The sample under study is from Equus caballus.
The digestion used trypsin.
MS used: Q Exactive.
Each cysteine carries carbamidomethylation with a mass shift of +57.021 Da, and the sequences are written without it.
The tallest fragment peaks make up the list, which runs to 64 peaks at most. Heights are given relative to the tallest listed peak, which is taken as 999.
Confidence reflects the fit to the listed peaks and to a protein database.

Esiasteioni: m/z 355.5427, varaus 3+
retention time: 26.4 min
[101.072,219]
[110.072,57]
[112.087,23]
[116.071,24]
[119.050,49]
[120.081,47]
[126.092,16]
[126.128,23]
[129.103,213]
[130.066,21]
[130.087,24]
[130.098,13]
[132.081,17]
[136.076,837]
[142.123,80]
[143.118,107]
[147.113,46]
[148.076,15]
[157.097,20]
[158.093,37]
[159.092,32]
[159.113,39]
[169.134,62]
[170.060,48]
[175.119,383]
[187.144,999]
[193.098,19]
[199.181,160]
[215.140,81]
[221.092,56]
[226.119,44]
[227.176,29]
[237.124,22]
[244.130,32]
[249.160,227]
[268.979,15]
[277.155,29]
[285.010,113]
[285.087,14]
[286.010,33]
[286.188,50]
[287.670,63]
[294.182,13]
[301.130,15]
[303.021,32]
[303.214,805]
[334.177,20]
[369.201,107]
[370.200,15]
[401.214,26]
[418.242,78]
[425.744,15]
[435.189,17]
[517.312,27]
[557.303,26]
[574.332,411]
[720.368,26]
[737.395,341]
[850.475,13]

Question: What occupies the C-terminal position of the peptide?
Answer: Arginine, i.e. R.

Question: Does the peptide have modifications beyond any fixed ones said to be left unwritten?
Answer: Yes - deamidation on N7.

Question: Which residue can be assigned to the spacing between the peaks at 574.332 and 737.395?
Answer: For a gap of 163.063, the match is tyrosine (Y), with residue mass 163.063.

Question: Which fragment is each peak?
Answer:
175.119 y_1 +R
303.214 y_2 +K
418.242 y_3 +N[+0.9840]
517.312 y_4 +V
574.332 y_5 +G
287.670 y_5++
737.395 y_6 +Y
369.201 y_6++
850.475 y_7 +I
425.744 y_7++
215.140 b_2 +TL
158.093 y_1-NH3
286.188 y_2-NH3
401.214 y_3-NH3
557.303 y_5-NH3
720.368 y_6-NH3
187.144 a_2
129.103 int GV-CO
157.097 int GV
193.098 int YG-CO
199.181 int LI-CO
221.092 int YG
227.176 int LI
244.130 int N[+0.9840]K
249.160 int IY-CO
277.155 int IY
334.177 int IYG
435.189 int YGVN[+0.9840]
112.087 immonium R-NH3
136.076 immonium Y

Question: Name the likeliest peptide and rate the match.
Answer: TLIYGVN[+0.9840]KR 99%